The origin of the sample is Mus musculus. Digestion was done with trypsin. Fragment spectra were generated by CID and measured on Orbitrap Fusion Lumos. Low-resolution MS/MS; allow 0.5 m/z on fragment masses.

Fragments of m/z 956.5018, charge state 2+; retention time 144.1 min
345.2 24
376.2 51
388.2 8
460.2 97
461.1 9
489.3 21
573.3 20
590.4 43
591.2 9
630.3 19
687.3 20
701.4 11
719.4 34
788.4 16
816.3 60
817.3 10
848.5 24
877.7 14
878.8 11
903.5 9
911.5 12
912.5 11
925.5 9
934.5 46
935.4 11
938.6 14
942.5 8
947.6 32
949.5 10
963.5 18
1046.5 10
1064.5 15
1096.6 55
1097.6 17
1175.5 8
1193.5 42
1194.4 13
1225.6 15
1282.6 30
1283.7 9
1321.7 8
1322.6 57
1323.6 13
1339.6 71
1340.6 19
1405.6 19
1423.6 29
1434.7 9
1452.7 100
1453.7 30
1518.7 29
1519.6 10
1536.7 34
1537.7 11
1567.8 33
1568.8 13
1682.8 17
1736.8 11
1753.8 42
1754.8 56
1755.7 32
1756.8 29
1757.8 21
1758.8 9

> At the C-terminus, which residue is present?
Residue: lysine (K).

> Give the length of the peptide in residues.
Peptide length = 13 residues.

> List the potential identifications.
1. (tmt)-DDLGGEFTEETIK(tmt), probability 99%

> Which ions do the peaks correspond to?
| m/z | ion |
|---|---|
| 345.2 | b1 |
| 376.2 | y1 |
| 460.2 | b2 |
| 461.1 | b2 isotope |
| 489.3 | y2 |
| 573.3 | b3 |
| 590.4 | y3 |
| 591.2 | y3 isotope |
| 630.3 | b4 |
| 687.3 | b5 |
| 701.4 | y4-H2O |
| 719.4 | y4 |
| 816.3 | b6 |
| 817.3 | b6 isotope |
| 848.5 | y5 |
| 947.6 | p-H2O++ |
| 949.5 | y6 |
| 963.5 | b7 |
| 1046.5 | b8-H2O |
| 1064.5 | b8 |
| 1096.6 | y7 |
| 1097.6 | y7 isotope |
| 1175.5 | b9-H2O |
| 1193.5 | b9 |
| 1194.4 | b9 isotope |
| 1225.6 | y8 |
| 1282.6 | y9 |
| 1283.7 | y9 isotope |
| 1321.7 | y10-H2O |
| 1322.6 | b10 |
| 1323.6 | b10 isotope |
| 1339.6 | y10 |
| 1340.6 | y10 isotope |
| 1405.6 | b11-H2O |
| 1423.6 | b11 |
| 1434.7 | y11-H2O |
| 1452.7 | y11 |
| 1453.7 | y11 isotope |
| 1518.7 | b12-H2O |
| 1519.6 | b12-H2O isotope |
| 1536.7 | b12 |
| 1537.7 | b12 isotope |
| 1567.8 | y12 |
| 1568.8 | y12 isotope |

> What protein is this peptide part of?
Collagen alpha-1(V) chain (Col5a1, O88207), residues 394 to 406.